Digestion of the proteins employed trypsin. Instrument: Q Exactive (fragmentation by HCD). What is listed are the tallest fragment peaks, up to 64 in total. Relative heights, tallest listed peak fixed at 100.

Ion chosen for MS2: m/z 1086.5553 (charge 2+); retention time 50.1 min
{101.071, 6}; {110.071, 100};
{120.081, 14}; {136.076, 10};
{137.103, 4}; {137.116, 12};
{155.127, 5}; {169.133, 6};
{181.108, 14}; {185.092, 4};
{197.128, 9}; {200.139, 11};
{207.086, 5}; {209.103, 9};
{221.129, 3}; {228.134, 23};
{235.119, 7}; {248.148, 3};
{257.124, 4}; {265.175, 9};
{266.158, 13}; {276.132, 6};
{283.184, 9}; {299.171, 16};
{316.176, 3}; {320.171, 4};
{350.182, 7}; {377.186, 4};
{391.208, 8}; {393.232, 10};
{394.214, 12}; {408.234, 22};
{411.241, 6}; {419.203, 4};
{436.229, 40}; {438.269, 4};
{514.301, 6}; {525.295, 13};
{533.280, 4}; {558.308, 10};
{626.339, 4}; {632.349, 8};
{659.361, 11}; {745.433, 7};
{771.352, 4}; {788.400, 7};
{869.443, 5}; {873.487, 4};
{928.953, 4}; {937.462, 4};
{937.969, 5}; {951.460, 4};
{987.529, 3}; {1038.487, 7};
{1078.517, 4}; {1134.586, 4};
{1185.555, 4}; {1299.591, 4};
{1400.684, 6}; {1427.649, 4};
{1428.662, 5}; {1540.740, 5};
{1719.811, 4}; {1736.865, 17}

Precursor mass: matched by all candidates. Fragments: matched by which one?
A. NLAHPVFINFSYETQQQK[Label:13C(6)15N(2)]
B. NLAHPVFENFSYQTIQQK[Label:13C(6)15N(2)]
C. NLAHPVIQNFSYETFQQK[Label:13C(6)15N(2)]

Candidate C, NLAHPVIQNFSYETFQQK[Label:13C(6)15N(2)].

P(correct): 0.99
Ion assignments: 110.07 is imm. H | 436.23 is b4+ | 228.13 is b2+ | 408.23 is a4+ | 1736.87 is y14+ | 299.17 is b3+ | 181.11 is internal-AH-CO | 120.08 is imm. F | 266.16 is y2-NH3+ | 394.21 is y3-NH3+ | 137.12 is y1-H2O+ | 200.14 is a2+ | 659.36 is y5+ | 558.31 is y4+ | 136.08 is imm. Y | 393.23 is y3-H2O+ | 197.13 is internal-PV | 283.18 is y2+ | 265.18 is y2-H2O+ | 209.10 is internal-AH | 632.35 is b6+ | 788.40 is y6+ | 745.43 is b7+ | 1038.49 is y8+ | 235.12 is internal-HP | 101.07 is imm. Q | 276.13 is internal-FQ | 411.24 is y3+ | 169.13 is internal-PV-CO | 155.13 is y1+ | 937.97 is y15++ iso1 | 1540.74 is y12+ | 1428.66 is y11+ iso1 | 419.20 is b4-NH3+ | 257.12 is internal-QQ | 1299.59 is y10+ | 438.27 is internal-PVIQ | 937.46 is y15++ | 533.28 is b5+ | 1185.56 is y9+ | 951.46 is y7+ | 1427.65 is y11+ | 928.95 is y15-NH3++ | 1134.59 is b10+ | 873.49 is b8+ | 1719.81 is y14-NH3+ | 987.53 is b9+